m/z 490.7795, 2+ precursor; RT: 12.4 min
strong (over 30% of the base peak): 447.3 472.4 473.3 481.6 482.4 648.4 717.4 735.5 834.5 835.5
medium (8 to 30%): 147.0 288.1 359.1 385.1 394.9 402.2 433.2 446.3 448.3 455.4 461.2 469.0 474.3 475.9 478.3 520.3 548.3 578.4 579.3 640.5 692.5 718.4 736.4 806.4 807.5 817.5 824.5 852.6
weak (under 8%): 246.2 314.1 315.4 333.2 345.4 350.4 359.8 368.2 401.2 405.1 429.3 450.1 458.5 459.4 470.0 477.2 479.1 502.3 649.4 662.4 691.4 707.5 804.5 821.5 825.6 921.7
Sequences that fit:
1. RYISQSVK 99%
Modified residues: none; Formula: C43H73N13O13; Calculated monoisotopic mass: 979.5451 Da; Error: -0.6 ppm; Share of listed intensity explained: 43%; Bond coverage: 6 of 7; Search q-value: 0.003; From protein: Protein DltD (dltD, P39578); Species: Bacillus subtilis
Assignments:
- y1, 147.0
- y2, 246.2
- y3, 333.2
- b3, 433.2
- y4, 461.2
- parent-H2O²⁺, 481.6
- b4-H2O, 502.3
- b4, 520.3
- y5, 548.3
- b5, 648.4
- b5 iso1, 649.4
- a6, 707.5
- b6-H2O, 717.4
- b6, 735.5
- b6 iso1, 736.4
- b7-NH3, 817.5
- y7, 824.5
- y7 iso1, 825.6
- b7, 834.5
- b7 iso1, 835.5

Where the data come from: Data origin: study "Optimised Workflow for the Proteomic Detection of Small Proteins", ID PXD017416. Sampled organism(s): Bacillus subtilis subsp. subtilis str. 168. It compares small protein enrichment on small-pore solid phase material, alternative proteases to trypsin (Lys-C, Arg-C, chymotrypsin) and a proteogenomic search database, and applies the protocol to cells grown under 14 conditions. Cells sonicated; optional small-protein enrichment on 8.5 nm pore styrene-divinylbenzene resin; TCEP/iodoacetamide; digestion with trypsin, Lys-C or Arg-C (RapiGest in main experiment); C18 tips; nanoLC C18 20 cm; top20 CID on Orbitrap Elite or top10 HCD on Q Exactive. The sample: strain: 168 trp+; material: cells; extract: Lys-C digest; method: LTQ Orbitrap Elite, CID. Protease for the digest: trypsin. The technique used to fragment the peptides was CID. The fragment scans are low resolution (about ±0.5 m/z).